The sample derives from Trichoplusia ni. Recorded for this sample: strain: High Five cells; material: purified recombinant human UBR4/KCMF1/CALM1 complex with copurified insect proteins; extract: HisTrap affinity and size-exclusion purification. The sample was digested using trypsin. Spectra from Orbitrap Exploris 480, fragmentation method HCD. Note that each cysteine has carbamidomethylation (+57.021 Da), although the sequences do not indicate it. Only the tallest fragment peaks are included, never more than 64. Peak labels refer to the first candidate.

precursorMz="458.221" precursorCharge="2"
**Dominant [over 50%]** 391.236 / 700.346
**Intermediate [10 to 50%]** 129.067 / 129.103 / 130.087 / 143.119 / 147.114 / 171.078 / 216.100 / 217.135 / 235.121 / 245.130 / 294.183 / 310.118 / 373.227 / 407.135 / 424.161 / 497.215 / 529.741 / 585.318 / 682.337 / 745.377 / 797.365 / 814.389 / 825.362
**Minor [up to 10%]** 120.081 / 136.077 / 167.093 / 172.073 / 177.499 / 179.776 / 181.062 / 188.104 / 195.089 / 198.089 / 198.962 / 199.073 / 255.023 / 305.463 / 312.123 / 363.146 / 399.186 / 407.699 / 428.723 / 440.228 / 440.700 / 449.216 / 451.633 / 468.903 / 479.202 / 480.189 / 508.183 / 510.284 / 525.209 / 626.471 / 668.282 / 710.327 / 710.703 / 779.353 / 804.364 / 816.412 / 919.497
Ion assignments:
147.114	y1 +K
294.183	y2 +F
391.236	y3 +P
585.318	y5 +GH
700.346	y6 +D
814.389	y7 +N
407.699	y7^2
216.100	b2 +TN
525.209	b5 +DGH
129.103	y1-18
130.087	y1-17
373.227	y3-18
510.284	y4-18
682.337	y6-18
797.365	y7-17
399.186	y7-17^2
198.089	b2-18
199.073	b2-17
508.183	b5-17
188.104	a2
497.215	a5
449.216	precursor-18^2
167.093	int GH-28
195.089	int GH
217.135	int PF-28
235.121	int HP
245.130	int PF
310.118	int DGH
424.161	int NDGH
120.081	imm F
Call: TNDGHPFK, probability 99%
Modifications: none | Formula: C40H58N12O13 | Share of listed intensity explained: 70% | Source protein: Reticulon-like protein (LOC113497813, A0A7E5VYE6)